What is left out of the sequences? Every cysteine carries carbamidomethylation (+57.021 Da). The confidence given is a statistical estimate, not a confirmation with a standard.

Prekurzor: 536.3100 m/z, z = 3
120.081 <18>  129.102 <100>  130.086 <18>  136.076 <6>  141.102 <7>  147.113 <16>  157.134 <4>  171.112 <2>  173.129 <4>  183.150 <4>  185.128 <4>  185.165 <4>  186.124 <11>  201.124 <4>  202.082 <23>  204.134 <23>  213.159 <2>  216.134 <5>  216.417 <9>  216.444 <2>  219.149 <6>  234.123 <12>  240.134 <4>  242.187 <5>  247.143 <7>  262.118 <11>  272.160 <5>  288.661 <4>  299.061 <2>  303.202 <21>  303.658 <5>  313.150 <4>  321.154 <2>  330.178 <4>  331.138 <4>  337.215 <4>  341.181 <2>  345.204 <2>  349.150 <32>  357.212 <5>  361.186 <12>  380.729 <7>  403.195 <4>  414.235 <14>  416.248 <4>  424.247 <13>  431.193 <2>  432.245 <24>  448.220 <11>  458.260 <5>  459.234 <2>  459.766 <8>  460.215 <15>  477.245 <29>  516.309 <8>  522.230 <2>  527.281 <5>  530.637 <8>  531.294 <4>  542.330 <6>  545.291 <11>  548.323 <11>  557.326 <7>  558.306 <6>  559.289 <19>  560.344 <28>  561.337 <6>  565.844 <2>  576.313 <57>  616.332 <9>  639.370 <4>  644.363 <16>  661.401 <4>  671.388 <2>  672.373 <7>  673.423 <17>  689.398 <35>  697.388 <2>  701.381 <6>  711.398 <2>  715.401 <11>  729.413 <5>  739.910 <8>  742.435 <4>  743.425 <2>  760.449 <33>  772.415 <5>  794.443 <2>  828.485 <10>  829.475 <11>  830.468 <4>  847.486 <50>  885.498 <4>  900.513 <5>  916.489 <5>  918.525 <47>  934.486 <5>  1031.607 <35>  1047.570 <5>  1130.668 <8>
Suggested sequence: KSNFVLASSLKEVGK
P(correct): 99%
Modifications: none | Elemental formula: C72H123N19O22 | Error: -0.5 ppm | Explained intensity: 81% | Bond coverage: 14 of 14 | Taxon: Streptococcus mutans | Precursor neutral mass: 1605.908 Da | Residues whose order the peaks leave open: none
Ions assigned:
mz,ion
120.081,F immonium
129.102,y1-H2O
130.086,y1-NH3
147.113,y1
157.134,int(LA-CO)
173.129,int(SL-CO)
185.128,int(LA)
185.165,int(VL-CO)
186.124,y2-H2O
201.124,int(SL)
202.082,int(SN)
204.134,y2
213.159,int(VL)
216.134,b2
219.149,int(FV-CO)
234.123,int(NF-CO)
242.187,int(LK)
247.143,int(FV)
262.118,int(NF)
272.160,y5-NH3++
288.661,b5++
303.202,y3
313.150,b3-NH3
330.178,b3
331.138,int(SNF-H2O)
337.215,y6++
345.204,b6++
349.150,int(SNF)
357.212,int(KEV)
361.186,int(NFV)
380.729,y7++
414.235,y4-H2O
416.248,int(SSLK)
424.247,y8++
432.245,y4
448.220,int(SNFV)
458.260,int(SLKE)
459.234,b4-H2O
459.766,y9++
460.215,b4-NH3
477.245,b4
516.309,y10++
530.637,parent-NH3+++
542.330,y5-H2O
557.326,y11-NH3++
558.306,b5-H2O
559.289,b5-NH3
560.344,y5
565.844,y11++
576.313,b5
639.370,y12++
661.401,a6
671.388,b6-H2O
672.373,b6-NH3
673.423,y6
689.398,b6
739.910,y14++
743.425,y7-NH3
829.475,y8-H2O
830.468,y8-NH3
847.486,y8
900.513,y9-H2O
916.489,b9-H2O
918.525,y9
1031.607,y10
1130.668,y11

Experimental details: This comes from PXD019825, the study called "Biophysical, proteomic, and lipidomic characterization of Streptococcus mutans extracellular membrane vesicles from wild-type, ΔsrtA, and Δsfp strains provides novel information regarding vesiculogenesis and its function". The sample analysed here came from Streptococcus mutans serotype C. The sample: material: cytoplasmic membrane; medium: Terleckyj defined medium; genotype: wild type. The protease here was trypsin. Acquisition instrument: Q Exactive HF.